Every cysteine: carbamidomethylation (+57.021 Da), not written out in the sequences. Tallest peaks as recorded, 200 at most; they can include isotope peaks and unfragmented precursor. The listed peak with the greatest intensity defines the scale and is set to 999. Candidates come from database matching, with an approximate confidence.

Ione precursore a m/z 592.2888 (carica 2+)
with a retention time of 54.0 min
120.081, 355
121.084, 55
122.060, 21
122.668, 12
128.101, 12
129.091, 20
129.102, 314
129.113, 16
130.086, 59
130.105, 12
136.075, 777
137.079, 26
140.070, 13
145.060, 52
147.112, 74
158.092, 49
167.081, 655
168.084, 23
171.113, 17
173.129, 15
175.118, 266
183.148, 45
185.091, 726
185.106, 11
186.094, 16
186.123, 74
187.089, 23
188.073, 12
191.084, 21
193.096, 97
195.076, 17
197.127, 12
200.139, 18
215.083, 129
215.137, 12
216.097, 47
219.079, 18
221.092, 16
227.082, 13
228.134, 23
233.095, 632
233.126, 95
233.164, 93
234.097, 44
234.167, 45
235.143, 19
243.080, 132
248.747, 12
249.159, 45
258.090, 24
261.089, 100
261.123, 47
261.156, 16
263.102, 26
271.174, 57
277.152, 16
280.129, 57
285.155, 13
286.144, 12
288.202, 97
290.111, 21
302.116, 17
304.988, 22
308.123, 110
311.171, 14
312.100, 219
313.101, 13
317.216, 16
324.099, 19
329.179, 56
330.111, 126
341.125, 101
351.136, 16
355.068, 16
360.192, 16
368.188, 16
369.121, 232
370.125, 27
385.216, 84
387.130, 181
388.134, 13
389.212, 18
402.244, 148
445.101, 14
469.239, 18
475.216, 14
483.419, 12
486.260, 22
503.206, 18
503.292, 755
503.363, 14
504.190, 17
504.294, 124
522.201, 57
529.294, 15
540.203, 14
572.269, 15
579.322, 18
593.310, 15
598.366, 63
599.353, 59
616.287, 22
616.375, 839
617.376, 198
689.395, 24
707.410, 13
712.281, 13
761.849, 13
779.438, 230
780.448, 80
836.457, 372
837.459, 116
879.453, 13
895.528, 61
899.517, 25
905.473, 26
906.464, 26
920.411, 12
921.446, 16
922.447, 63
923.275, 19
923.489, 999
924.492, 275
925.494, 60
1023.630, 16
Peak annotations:
175.118	y1 +R
288.202	y2 +L
402.244	y3 +N
503.292	y4 +T
616.375	y5 +L
779.438	y6 +Y
836.457	y7 +G
923.489	y8 +S
261.089	b2 +EM
158.092	y1-NH3
271.174	y2-NH3
385.216	y3-NH3
486.260	y4-NH3
598.366	y5-H2O
599.353	y5-NH3
905.473	y8-H2O
906.464	y8-NH3
243.080	b2-H2O
330.111	b3-H2O
387.130	b4-H2O
233.095	a2
145.060	internal SG
191.084	internal MS-CO
193.096	internal GY-CO
197.127	internal LT-H2O
200.139	internal NL-CO
215.137	internal LT
216.097	internal TN
219.079	internal MS
221.092	internal GY
228.134	internal NL
249.159	internal YL-CO
277.152	internal YL
290.111	internal SGY-H2O
308.123	internal SGY
311.171	internal LTN-H2O
329.179	internal LTN
129.113	R immonium
136.075	Y immonium
137.079	Y immonium+i
234.097	a2+i
388.134	b4-H2O+i
504.294	y4+i
617.376	y5+i
780.448	y6+i
837.459	y7+i
924.492	y8+i
925.494	y8+2i
Possible identities: {"EMSGYLTNLR": "99%"}
Formula: C50H82N14O17S; Calculated monoisotopic mass: 1182.5703 Da; Error: -6.1 ppm; Intensity explained: 63%; Backbone bonds with an ion: 8 of 9; Observed mass: 1182.563 Da; Residues whose order the peaks leave open: E1-M2

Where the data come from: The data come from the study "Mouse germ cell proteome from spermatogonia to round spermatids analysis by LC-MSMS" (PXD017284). Sample source (organism): Mus musculus. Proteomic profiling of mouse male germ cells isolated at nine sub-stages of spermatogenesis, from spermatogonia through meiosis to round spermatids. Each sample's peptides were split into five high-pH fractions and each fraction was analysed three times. Cleavage enzyme: trypsin. Mass spectrometer: Q Exactive HF. Fragmentation method: HCD.